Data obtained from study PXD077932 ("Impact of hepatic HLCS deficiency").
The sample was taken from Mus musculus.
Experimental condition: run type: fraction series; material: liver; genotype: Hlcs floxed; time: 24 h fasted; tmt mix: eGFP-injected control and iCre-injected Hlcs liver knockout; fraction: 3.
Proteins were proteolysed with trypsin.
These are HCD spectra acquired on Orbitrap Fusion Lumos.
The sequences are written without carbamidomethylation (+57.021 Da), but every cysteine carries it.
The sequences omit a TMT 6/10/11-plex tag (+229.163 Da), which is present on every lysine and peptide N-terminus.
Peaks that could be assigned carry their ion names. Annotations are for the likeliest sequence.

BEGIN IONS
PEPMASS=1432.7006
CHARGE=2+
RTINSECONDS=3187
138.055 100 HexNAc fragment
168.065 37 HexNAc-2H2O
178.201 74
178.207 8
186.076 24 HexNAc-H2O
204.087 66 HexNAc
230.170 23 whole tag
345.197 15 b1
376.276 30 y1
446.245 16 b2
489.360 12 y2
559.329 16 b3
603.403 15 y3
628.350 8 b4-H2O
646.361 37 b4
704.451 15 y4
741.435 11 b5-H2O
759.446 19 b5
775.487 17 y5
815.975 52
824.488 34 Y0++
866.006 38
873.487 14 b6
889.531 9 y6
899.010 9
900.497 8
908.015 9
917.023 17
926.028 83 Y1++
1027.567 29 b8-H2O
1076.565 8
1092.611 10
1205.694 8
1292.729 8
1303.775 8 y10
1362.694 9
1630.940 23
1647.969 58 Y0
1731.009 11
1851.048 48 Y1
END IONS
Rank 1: DTLSIN(HexNAc2Hex5)ATNIK (prob. 90%)
PTMs: an N-glycan of composition HexNAc2Hex5 on N6
Protein match: Epidermal growth factor receptor (Egfr, Q01279)
Species: Mus musculus
Residues the ladder does not order: none